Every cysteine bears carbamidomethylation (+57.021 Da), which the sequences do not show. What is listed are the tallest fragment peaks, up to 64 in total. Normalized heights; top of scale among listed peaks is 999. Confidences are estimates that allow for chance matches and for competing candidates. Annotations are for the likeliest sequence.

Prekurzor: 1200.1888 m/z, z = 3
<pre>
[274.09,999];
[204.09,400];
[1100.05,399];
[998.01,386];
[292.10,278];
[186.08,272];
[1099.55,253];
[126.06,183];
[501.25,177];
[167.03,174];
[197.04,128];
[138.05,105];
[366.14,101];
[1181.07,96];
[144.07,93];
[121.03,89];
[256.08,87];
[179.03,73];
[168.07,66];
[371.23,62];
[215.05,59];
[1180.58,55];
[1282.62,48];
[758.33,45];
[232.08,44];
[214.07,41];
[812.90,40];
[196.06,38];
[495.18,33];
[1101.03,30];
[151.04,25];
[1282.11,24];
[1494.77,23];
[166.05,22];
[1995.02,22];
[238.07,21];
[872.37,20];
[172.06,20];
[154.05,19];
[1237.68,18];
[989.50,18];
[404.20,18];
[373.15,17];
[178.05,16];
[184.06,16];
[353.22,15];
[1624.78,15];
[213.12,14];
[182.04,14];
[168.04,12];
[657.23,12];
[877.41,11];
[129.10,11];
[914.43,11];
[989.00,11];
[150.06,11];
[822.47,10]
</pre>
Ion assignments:
- 129.10: y1-H2O
- 138.05: oxonium HexNAc fragment
- 144.07: oxonium HexNAc fragment
- 168.07: oxonium HexNAc-2H2O
- 186.08: oxonium HexNAc-H2O
- 204.09: oxonium HexNAc
- 274.09: oxonium NeuAc-H2O
- 292.10: oxonium NeuAc
- 353.22: b3-H2O
- 366.14: oxonium HexHexNAc
- 371.23: b3
- 404.20: y3
- 501.25: y4
- 657.23: oxonium HexHexNAcNeuAc
- 758.33: y6
- 812.90: y15 2+
- 822.47: b8
- 872.37: y7
- 877.41: y16 2+
- 998.01: Y0 2+
- 1099.55: Y1 2+
- 1100.05: Y1 2+ iso1
- 1237.68: b12
- 1494.77: b14
- 1624.78: y15
- 1995.02: Y0
Best match: KLEPSGPISTINPCPPCK, carrying O-linked sugar of composition HexNAc2Hex2NeuAc3 (+1603.551 Da) at an undetermined site
P(correct): 0.90
Runners-up: none close
Neutral mass: 3597.545 Da

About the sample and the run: The sample was taken from Saccharomyces cerevisiae. Conditions of this sample: material: affinity-purified protein complexes from cell lysate; medium: YPD rich medium; time: grown to OD600 1.0; extract: anti-FLAG or IgG bead affinity purification, on-bead trypsin digest. Proteolysis was carried out with trypsin. These are HCD spectra acquired on Q Exactive HF.